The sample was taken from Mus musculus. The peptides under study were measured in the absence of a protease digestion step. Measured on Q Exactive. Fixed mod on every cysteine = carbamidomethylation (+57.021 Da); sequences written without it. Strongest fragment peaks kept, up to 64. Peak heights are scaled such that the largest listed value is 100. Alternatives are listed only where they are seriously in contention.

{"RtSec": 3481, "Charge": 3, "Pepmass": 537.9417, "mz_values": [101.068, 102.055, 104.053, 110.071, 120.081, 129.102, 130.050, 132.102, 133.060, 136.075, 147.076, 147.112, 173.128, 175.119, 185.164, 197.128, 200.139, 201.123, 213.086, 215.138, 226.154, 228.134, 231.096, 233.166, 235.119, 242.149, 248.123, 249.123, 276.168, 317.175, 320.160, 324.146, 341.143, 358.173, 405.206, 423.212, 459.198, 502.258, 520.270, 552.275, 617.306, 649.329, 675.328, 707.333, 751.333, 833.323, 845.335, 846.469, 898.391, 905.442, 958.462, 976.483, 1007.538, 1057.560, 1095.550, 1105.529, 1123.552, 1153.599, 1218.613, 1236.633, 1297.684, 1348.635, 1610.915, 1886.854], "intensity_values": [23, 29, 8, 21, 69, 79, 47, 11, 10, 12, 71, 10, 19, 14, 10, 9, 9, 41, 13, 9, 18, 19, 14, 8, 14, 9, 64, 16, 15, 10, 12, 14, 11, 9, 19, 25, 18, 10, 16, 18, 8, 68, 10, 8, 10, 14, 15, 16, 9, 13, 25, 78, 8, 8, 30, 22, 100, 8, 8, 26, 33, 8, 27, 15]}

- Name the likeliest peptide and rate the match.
    PKPHSEAGTAFIQTQ, probability 85%
  KPPHSEAGTAFIQTQ, probability 10%
These differ by one swap of neighbours.

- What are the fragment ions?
  102.055,imm E
110.071,imm H
120.081,imm F
130.050,y1-NH3
147.076,y1
226.154,b2
231.096,y2-NH3
235.119,int PH
242.149,int IQ
248.123,y2
320.160,int TAF
358.173,y3-H2O
905.442,b9
976.483,b10
1095.550,a11
1123.552,b11
1218.613,b12-H2O
1236.633,b12